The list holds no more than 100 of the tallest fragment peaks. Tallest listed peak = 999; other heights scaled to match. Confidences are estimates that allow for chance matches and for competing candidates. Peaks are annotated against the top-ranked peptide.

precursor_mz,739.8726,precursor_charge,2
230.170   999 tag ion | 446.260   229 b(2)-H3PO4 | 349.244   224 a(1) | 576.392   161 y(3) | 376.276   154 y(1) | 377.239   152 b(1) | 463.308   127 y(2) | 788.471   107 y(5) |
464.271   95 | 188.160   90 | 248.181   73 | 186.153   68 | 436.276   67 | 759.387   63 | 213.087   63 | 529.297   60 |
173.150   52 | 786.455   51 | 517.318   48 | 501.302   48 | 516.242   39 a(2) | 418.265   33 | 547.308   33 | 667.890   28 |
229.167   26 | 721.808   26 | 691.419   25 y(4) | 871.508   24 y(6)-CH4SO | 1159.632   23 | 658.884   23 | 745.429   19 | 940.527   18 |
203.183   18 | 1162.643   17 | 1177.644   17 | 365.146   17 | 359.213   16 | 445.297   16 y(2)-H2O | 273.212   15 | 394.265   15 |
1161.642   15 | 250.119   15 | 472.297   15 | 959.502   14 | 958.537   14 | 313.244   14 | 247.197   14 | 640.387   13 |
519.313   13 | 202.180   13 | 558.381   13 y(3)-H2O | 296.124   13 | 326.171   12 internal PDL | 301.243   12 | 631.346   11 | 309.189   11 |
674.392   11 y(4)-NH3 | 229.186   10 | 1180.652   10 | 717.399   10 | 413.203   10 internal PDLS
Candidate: (+229.16)-FS(+79.97)M(+15.99)PDLSK(+229.16) (firm, 99%)
Formula: C57[13C]8H106N11[15N]2O21PS
Theoretical neutral mass: 1477.7294 Da
Error: +0.9 ppm
Bond coverage: 6 of 7
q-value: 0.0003
Source protein: Prickle-like protein 2 (PRICKLE2, Q7Z3G6)
Position in protein: 570-577

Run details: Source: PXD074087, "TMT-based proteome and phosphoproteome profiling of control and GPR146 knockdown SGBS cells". The sample under study is from Homo sapiens. Experimental condition: strain: SGBS; material: preadipocyte cells; extract: TiO2-enriched phosphopeptides; multiplexed conditions: control and GPR146 knockdown, 3 replicates each. Proteins were digested with trypsin. Fragmentation by HCD; spectra measured on Orbitrap Fusion Lumos.